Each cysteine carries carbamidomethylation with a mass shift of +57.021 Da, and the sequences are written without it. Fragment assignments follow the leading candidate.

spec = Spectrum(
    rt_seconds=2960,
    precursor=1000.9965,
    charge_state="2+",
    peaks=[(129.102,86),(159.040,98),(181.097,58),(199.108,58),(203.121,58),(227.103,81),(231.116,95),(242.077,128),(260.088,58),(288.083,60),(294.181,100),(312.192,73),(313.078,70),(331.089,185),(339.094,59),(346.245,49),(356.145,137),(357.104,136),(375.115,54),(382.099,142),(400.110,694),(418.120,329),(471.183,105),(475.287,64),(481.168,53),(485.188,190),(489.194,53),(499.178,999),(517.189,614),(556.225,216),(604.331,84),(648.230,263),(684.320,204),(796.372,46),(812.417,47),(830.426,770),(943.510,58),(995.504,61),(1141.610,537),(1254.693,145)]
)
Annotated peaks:
346.245  y3
475.287  y4
604.331  y5
830.426  y7
943.510  y8
1141.610  y10
1254.693  y11
159.040  b1
331.089  b3
418.120  b4
517.189  b5
648.230  b6
129.102  y1-H2O
812.417  y7-H2O
313.078  b3-H2O
400.110  b4-H2O
499.178  b5-H2O
489.194  a5
181.097  PT-H2O internal
199.108  PT internal
203.121  VM-CO internal
227.103  PE internal
231.116  VM internal
242.077  GDS-H2O internal
260.088  GDS internal
294.181  LPT-H2O internal
312.192  LPT internal
356.145  PEE internal
485.188  PEEE internal
556.225  PEEEA internal
684.320  PEEEAK internal
Possible identities:
  [+43.0058]-DGDSVMVLPTIPEEEAKK: 99%
Modified residues: carbamylation on the N-terminus
Formula: C85H141N21O32S
Theoretical neutral mass: 1999.9772 Da
Precursor error: +0.6 ppm
Intensity explained: 90%
Bonds covered: 12 of 17
Protein: Peroxiredoxin-6 (PRDX6, P30041)
Order taken from the database: G2-D3, P9-T10, P12-E13, A16-K18

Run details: Material from Homo sapiens was analysed. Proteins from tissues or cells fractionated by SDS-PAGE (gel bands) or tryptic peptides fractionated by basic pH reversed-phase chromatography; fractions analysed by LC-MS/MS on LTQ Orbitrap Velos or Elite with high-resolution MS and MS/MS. Sample conditions: clinical group: histologically normal; time: adult; material: CD4+ T cells; extract: basic reversed-phase peptide fractionation; method: basic reversed-phase fractionation, LTQ Orbitrap Velos; fraction: 14. Digestion was done with trypsin. How were the ions fragmented? By HCD.